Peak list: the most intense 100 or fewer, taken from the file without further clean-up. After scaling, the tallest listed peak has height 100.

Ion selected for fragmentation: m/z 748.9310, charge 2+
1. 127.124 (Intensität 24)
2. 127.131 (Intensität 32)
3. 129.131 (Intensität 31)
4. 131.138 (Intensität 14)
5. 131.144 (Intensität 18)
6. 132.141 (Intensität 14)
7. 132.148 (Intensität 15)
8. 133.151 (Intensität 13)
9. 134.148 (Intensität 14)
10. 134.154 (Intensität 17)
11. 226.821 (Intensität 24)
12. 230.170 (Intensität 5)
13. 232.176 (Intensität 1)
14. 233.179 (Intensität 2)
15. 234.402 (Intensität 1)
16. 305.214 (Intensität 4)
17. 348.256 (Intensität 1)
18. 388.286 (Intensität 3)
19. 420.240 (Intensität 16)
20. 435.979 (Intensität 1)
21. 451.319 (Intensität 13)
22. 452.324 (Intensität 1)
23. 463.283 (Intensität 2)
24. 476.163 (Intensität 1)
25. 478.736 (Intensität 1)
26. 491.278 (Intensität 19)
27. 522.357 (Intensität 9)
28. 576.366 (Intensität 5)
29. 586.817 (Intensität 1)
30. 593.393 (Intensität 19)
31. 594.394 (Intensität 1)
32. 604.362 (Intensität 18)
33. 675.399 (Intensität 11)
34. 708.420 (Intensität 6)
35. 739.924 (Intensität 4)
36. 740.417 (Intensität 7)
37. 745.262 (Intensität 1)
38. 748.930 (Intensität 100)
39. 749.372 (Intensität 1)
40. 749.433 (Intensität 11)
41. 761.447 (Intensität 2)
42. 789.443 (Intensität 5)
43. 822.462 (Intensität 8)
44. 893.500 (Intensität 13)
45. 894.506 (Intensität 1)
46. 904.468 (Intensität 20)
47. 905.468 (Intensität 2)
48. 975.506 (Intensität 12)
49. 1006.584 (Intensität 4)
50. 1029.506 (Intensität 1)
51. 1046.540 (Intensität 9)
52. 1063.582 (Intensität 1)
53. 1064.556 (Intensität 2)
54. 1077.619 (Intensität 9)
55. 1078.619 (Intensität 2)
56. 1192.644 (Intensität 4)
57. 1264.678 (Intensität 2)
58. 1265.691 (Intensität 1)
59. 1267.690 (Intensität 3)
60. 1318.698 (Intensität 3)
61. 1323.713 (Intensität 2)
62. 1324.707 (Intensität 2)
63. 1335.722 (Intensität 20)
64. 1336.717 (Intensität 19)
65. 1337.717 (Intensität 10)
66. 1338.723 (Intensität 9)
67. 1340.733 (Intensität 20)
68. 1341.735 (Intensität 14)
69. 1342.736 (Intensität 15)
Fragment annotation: 451.319 y1, 522.357 y2, 593.393 y3, 708.420 y4, 822.462 y5, 893.500 y6, 1006.584 y7, 1077.619 y8, 420.240 b1, 491.278 b2, 604.362 b3, 675.399 b4, 789.443 b5, 904.468 b6, 975.506 b7, 1046.540 b8, 463.283 a2, 576.366 a3, 761.447 a5, 739.924 parent-H2O++, 740.417 parent-NH3++, 748.930 parent++, 305.214 cleaved tag, 127.124 reporter ion, 127.131 reporter ion, 129.131 reporter ion, 131.138 reporter ion, 131.144 reporter ion, 132.141 reporter ion, 132.148 reporter ion, 133.151 reporter ion, 134.148 reporter ion, 134.154 reporter ion, 452.324 y1 isotope, 594.394 y3 isotope, 749.433 parent++ isotope, 894.506 y6 isotope, 905.468 b6 isotope, 1078.619 y8 isotope
Top hit: (+304.21)-DAIANDAAK(+304.21)
How sure: near certain
Runners-up: n/a
Theoretical neutral mass: 1495.8492 Da
Share of listed intensity explained: 75%
Backbone bonds with an ion: 8 of 8
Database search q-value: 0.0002
Protein match: Uncharacterized protein (Bd2443, Q6MKF1)
Protein's organism: Bdellovibrio bacteriovorus
Residues whose order the peaks leave open: none

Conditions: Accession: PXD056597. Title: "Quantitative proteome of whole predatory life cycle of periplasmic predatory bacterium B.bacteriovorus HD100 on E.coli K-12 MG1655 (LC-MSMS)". Sampled organism(s): Bdellovibrio bacteriovorus HD100. Conditions of this sample: strain: HD100 and K-12 MG1655; material: cell pellet; genotype: wild type; medium: Ca/HEPES buffer. The proteins had been digested by trypsin. These spectra were measured on Orbitrap Fusion Lumos.